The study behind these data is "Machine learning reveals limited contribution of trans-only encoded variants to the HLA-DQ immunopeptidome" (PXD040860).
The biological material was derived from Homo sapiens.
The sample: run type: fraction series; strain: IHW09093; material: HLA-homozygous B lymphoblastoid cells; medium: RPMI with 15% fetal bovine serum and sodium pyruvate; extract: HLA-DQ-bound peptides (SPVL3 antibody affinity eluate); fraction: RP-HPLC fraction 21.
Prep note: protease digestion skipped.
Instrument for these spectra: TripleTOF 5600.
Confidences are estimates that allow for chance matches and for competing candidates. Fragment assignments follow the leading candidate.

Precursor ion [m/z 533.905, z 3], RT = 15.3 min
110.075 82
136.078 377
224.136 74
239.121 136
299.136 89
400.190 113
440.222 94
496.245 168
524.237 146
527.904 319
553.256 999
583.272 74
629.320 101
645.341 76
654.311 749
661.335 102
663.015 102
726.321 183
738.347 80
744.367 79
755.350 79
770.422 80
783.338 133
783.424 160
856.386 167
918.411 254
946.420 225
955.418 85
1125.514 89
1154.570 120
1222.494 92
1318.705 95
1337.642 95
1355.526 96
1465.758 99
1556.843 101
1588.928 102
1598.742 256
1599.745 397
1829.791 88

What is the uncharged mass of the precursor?
1598.693 Da, which is the difference m/z − 1.00728 multiplied by 3.

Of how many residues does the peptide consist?
Peptide length = 13 residues.

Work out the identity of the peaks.
y4 496.245, y5 553.256, y6 654.311, b3 400.190, b5 726.321, b6 783.338, b7 946.420, b8++ 524.237, y8-H2O 856.386, a6 755.350, a7 918.411, precursor-H2O+++ 527.904, immonium Y 136.078

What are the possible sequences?
NERYYGYTGAFRC, probability 0.99

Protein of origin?
Lactotransferrin (LTF, P02788), residues 541 to 553; number of other genes with the same peptide: 1.